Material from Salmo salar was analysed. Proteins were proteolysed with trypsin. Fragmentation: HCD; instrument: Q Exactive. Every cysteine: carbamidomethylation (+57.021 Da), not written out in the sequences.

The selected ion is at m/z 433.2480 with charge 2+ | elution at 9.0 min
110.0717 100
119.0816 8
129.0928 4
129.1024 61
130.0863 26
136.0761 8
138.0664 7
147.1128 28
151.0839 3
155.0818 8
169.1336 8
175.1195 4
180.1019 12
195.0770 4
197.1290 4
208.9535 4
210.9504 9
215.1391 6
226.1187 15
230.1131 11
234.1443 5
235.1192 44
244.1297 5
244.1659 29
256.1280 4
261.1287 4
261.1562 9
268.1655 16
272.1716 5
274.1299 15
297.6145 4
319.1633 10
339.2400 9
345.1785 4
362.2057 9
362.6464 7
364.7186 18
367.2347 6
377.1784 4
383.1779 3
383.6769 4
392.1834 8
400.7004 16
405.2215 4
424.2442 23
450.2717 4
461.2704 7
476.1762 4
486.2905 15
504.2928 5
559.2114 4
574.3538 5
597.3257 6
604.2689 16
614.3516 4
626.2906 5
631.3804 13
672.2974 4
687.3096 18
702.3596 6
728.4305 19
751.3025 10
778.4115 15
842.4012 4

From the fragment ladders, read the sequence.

The precursor m/z of 433.2480 at charge 2+ translates to a neutral mass of 864.481 Da.

y series, C-terminal end first, starting from the mass of water plus a proton (19.018):
y1 147.1128: +128.0950 = K
y2 261.1562: +114.0434 = N
y3 362.2057: +101.0495 = T
y4 461.2704: +99.0647 = V
y5 574.3538: +113.0834 = L/I
y6 631.3804: +57.0266 = G
y7 728.4305: +97.0501 = P
Remainder from the last y ion to MH+: 137.06 = H

b ions in order from the N-terminus, measured from a proton (1.007):
b2 235.1192: +234.1119 = a mass that would fit A + Y, or F + S, or H + P
b4 405.2215: +170.1023 = a mass that would fit A + V, or G + L/I
b5 504.2928: +99.0713 = V
Beyond the last b ion, up to the whole peptide (MH+, less water): 343.19 = an unread stretch

Match: HPGLVTNK, calculated mass 864.482 Da. The ladders do not distinguish L from I.

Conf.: 99%
Assignments: Imm-H at 110.0717, y_1-H2O at 129.1024, y_1-NH3 at 130.0863, y_1 at 147.1128, int(PG) at 155.0818, b_2 at 235.1192, y_2-NH3 at 244.1297, y_2 at 261.1562, int(PGL) at 268.1655, b_3-H2O at 274.1299, y_3-NH3 at 345.1785, y_3 at 362.2057, y_7²⁺ at 364.7186, int(PGLV) at 367.2347, b_4 at 405.2215, precursor-H2O²⁺ at 424.2442, y_4 at 461.2704, b_5 at 504.2928, y_5 at 574.3538, y_6-NH3 at 614.3516, y_6 at 631.3804, b_7-NH3 at 702.3596, y_7 at 728.4305